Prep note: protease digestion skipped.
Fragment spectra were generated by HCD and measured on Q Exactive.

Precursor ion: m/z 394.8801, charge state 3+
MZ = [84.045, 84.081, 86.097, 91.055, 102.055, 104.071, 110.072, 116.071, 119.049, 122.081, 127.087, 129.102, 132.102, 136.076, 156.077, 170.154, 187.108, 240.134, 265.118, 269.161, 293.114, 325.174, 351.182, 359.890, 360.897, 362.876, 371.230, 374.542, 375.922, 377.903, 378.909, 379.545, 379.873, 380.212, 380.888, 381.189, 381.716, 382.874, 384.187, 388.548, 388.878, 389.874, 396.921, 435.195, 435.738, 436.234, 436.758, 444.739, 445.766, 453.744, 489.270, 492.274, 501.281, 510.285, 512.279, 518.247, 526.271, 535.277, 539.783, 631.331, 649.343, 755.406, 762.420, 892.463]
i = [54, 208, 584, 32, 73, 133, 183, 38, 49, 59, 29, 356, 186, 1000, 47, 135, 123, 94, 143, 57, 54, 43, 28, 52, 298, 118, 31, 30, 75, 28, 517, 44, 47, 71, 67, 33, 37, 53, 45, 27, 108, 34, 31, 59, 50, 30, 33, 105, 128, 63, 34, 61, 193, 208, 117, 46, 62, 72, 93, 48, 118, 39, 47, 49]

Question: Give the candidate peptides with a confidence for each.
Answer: YEKIHKDHL (0.99)

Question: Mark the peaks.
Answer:
84.045: E-H2O immonium
84.081: K-NH3 immonium
86.097: L/I immonium
102.055: E immonium
110.072: H immonium
132.102: y1
136.076: Y immonium
265.118: a2
269.161: y2
293.114: b2
325.174: y5^2+
371.230: internal EKI
381.189: internal HKD
381.716: y6^2+
384.187: y3
388.878: precursor-H2O^3+
436.758: y7-H2O^2+
445.766: y7^2+
501.281: y8-H2O^2+
510.285: y8^2+
512.279: y4
518.247: internal HKDH
526.271: b8^2+
631.331: y5-H2O
649.343: y5
762.420: y6